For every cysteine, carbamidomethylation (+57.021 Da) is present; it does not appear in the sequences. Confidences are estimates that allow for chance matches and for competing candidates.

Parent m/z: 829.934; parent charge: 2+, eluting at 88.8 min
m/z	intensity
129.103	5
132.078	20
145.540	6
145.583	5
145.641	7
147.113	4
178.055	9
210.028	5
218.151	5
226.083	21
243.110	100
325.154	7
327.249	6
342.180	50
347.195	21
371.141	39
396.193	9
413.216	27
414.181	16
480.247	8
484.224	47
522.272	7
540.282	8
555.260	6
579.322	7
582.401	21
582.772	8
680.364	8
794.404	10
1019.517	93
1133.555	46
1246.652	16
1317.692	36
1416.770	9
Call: NQVALNPQNTVFDAK
Probability correct: 99%
Alternative assignments: none
Modifications: none
Molecular formula: C72H115N21O24
Share of listed intensity explained: 68%
Protein's organism: Homo sapiens
Precursor neutral mass: 1657.853 Da
Order taken from the database: N1-Q2, P7-Q8, F12-D13
Labelled peaks: 129.10 -> y1-18, 147.11 -> y1, 218.15 -> y2, 226.08 -> b2-17, 243.11 -> b2, 325.15 -> b3-17, 342.18 -> b3, 396.19 -> b4-17, 413.22 -> b4, 480.25 -> y4, 540.28 -> int. PQNTV, 579.32 -> y5, 680.36 -> y6, 794.40 -> y7, 1019.52 -> y9, 1133.56 -> y10, 1246.65 -> y11, 1317.69 -> y12, 1416.77 -> y13

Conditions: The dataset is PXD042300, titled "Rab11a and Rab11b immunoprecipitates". Organism of origin: Homo sapiens. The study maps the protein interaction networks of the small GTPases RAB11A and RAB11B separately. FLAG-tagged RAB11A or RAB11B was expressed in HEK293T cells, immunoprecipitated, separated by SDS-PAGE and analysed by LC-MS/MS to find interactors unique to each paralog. HEK293T cells transiently transfected with 3xFLAG-RAB11A or -RAB11B; lysates immunoprecipitated with anti-FLAG M2 agarose; SDS-PAGE, Sypro Ruby stain, gel cut into bands; in-gel trypsin digestion, C18 desalting; LC-MS/MS on Q Exactive HF. The sample: strain: HEK293T; material: cell lysate immunoprecipitate; genotype: transient overexpression of 3xFLAG-RAB11B; treatment: pull-down bait: FLAG-RAB11B; extract: anti-FLAG M2 immunoprecipitate, SDS-PAGE in-gel trypsin digest. For digestion, trypsin was used. The mass spectrometer used was Q Exactive HF, with HCD as the fragmentation method.